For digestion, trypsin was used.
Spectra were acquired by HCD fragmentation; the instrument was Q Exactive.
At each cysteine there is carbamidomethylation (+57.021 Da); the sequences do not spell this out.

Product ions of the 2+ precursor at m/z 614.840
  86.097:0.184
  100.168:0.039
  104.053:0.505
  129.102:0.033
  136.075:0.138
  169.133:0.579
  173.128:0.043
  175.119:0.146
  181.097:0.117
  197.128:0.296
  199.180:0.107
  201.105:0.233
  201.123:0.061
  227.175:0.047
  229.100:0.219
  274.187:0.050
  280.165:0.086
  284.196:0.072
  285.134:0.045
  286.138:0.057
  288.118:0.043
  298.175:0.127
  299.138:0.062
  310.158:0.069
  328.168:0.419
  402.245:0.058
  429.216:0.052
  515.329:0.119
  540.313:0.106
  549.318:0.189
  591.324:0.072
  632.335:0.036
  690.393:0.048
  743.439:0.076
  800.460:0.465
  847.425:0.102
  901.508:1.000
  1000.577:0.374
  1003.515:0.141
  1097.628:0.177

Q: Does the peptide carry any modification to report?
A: No modifications to list.

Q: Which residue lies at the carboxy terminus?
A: R, that is, arginine.

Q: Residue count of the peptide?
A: It contains 11 residues.

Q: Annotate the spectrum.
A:
ion	m/z
y1 +R	175.119
y2 +V	274.187
y3 +Q	402.245
y4 +L	515.329
y6 +EV	743.439
y7 +G	800.460
y8 +T	901.508
y9 +V	1000.577
y10 +P	1097.628
y10^2	549.318
b2 +MP	229.100
b3 +V	328.168
b4 +T	429.216
y10-H2O^2	540.313
b3-H2O	310.158
a2	201.105
int. PV-CO	169.133
int. VT-CO	173.128
int. PV	197.128
int. VT	201.123
int. PVT-H2O	280.165
int. GEV	286.138
int. TGE	288.118
int. PVT	298.175
imm. L/I	86.097
imm. M	104.053

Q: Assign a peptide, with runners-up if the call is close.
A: {"MPVTGEVLQVR": 0.99}

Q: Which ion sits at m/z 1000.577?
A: The signal at m/z 1000.577 corresponds to y9, namely the last 9 residues (VTGEVLQVR), charge 1+.

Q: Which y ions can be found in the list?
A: y1, y2, y3, y4, y6, y7, y8, y9 and y10.

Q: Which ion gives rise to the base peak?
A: m/z 901.508: y8, the last 8 residues (TGEVLQVR), charge 1+.

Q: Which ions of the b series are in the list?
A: b2, b3 and b4.